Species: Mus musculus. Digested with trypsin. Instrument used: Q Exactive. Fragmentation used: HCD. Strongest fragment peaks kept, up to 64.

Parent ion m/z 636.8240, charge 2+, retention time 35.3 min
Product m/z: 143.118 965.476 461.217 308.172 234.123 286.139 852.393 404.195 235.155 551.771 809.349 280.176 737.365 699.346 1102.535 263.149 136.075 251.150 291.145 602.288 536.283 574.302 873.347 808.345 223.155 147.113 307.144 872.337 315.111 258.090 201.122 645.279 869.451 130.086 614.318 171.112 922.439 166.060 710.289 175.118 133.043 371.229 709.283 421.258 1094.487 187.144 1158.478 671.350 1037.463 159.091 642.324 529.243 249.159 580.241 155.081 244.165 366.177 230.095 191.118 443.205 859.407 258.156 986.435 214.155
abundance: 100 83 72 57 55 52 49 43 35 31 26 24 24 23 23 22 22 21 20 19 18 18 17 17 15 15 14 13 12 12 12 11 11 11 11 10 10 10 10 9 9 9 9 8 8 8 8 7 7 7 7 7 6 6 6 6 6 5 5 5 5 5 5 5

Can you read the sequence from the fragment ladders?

The neutral mass is 1271.633 Da for the 2+ precursor at m/z 636.8240.

y ions read from the C-terminal end; the starting point is water plus a proton (19.018):
y1 147.113: +128.095 = K
y2 307.144: +160.031 = C(+57.02)
y3 404.195: +97.051 = P
y4 461.217: +57.022 = G
y5 574.302: +113.085 = L/I
y6 737.365: +163.063 = Y
y7 852.393: +115.028 = D
y8 965.476: +113.083 = L/I
y9 1102.535: +137.059 = H
Last y ion to MH+: 170.11 = L/I with the terminal +57.02

b ions: N-terminus first, starting mass one proton (1.007):
b1 171.112: +170.105 = L/I with the terminal +57.02
b2 308.172: +137.060 = H
b3 421.258: +113.086 = L/I
b4 536.283: +115.025 = D
b5 699.346: +163.063 = Y
b7 869.451: +170.105 = a gap that may be A + V, or G + L/I (this step gives no order)
Remainder from the last b ion to MH+ minus water: 385.18 = a gap (residues unknown)

Record: peptide (+57.02)-LHLDYIGPC(+57.02)K, matched; mass 1271.633 Da, calculated. Telling L from I takes more than these masses.

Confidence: 0.90
Annotation:
* 130.086 = y1-NH3
* 133.043 = C(cam) immonium
* 136.075 = Y immonium
* 143.118 = a1
* 147.113 = y1
* 155.081 = GP internal
* 171.112 = b1
* 223.155 = HL-CO internal
* 230.095 = PC(+57.02)-CO internal
* 251.150 = HL internal
* 258.090 = PC(+57.02) internal
* 280.176 = a2
* 307.144 = y2
* 308.172 = b2
* 315.111 = GPC(+57.02) internal
* 366.177 = HLD internal
* 404.195 = y3
* 421.258 = b3
* 443.205 = y4-H2O
* 461.217 = y4
* 529.243 = HLDY internal
* 536.283 = b4
* 551.771 = y9 2+
* 574.302 = y5
* 671.350 = a5
* 699.346 = b5
* 737.365 = y6
* 852.393 = y7
* 869.451 = b7
* 965.476 = y8
* 1102.535 = y9